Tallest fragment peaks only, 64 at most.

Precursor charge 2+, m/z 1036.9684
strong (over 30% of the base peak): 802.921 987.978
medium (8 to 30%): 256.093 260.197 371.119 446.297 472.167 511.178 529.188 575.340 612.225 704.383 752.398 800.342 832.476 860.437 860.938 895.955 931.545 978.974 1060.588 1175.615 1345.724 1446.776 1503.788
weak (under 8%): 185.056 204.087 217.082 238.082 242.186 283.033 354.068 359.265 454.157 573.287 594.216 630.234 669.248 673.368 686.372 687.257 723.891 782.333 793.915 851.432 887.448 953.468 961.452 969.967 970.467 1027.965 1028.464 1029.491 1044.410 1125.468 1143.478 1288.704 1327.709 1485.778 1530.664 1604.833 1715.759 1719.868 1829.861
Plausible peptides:
1. S(ph)DADTGTGLDEVKEESVLK [secure]
Modifications: phosphorylation on S1
Elemental formula: C82H138N21O39P
Monoisotopic mass: 2071.9198 Da
Mass error: +1.2 ppm
Intensity explained: 84%
Source protein: Neurofilament protein (NF220, Q25388)
Location: 538-556
Neutral mass: 2071.922 Da
Termini: one end was not made by the enzyme
Order taken from the database: L18-K19
Fragment matches:
  185.056 b2-H3PO4
  217.082 internal-DT
  242.186 y2-H2O
  256.093 b3-H3PO4
  260.197 y2
  283.033 b2
  354.068 b3
  359.265 y3
  371.119 b4-H3PO4
  446.297 y4
  472.167 b5-H3PO4
  529.188 b6-H3PO4
  575.340 y5
  630.234 b7-H3PO4
  673.368 y12 2+
  686.372 y6-H2O
  687.257 b8-H3PO4
  704.383 y6
  723.891 y13 2+
  752.398 y14 2+
  793.915 y15-H2O 2+
  800.342 b9-H3PO4
  802.921 y15 2+
  832.476 y7
  851.432 y16-H2O 2+
  860.437 y16 2+
  860.938 y16 2+ iso1
  887.448 y17-NH3 2+
  895.955 y17 2+
  931.545 y8
  953.468 y18 2+
  987.978 prec-H3PO4 2+
  1027.965 prec-H2O 2+
  1028.464 prec-H2O 2+ iso1
  1044.410 b11-H3PO4
  1060.588 y9
  1143.478 b12-H3PO4
  1175.615 y10
  1288.704 y11
  1327.709 y12-H2O
  1345.724 y12
  1446.776 y13
  1485.778 y14-H2O
  1503.788 y14
  1604.833 y15
  1715.759 b17-H3PO4
  1719.868 y16

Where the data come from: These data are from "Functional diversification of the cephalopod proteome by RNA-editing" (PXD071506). Organisms in this study: Homo sapiens and Doryteuthis pealeii. Multi-protease digestion for abundance proteomics, phosphopeptide enrichment, and solvent-shift protein stability assays; LC-MS/MS on an Orbitrap Exploris 480. Protease used: trypsin. The instrument was Orbitrap Exploris 480, and the fragmentation method was HCD.